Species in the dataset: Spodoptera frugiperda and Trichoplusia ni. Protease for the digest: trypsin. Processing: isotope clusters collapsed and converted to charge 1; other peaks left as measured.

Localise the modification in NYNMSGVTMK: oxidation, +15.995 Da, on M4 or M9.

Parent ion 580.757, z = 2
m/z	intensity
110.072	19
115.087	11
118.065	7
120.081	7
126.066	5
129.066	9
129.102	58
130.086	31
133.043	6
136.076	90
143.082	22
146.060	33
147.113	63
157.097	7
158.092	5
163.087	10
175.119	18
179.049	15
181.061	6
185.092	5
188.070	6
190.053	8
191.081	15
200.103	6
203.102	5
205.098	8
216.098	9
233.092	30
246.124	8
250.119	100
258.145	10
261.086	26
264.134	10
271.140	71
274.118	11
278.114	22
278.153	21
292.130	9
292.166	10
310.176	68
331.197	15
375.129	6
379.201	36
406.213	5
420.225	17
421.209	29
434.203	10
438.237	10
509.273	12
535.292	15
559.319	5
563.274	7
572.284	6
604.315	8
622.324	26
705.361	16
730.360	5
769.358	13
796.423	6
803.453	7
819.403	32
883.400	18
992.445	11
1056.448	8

The site is M4, and the peptide is written NYNM[Oxidation]SGVTMK. With the modification on M4 there is a fit to y2 at 278.153, y3 at 379.201 and y6 at 622.324; with it on M9 there is not.

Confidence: near certain, 99%
Assigned peaks: 250.119: a2 | 136.076: imm. Y | 147.113: y1 | 129.102: y1-H2O | 379.201: y3 | 819.403: y8-CH4SO | 130.086: y1-NH3 | 261.086: b2-NH3 | 622.324: y6 | 278.114: b2 | 278.153: y2 | 883.400: y8 | 705.361: y7-CH4SO | 535.292: y5 | 769.358: y7 | 258.145: int. GVT | 604.315: y6-H2O | 375.129: b3-NH3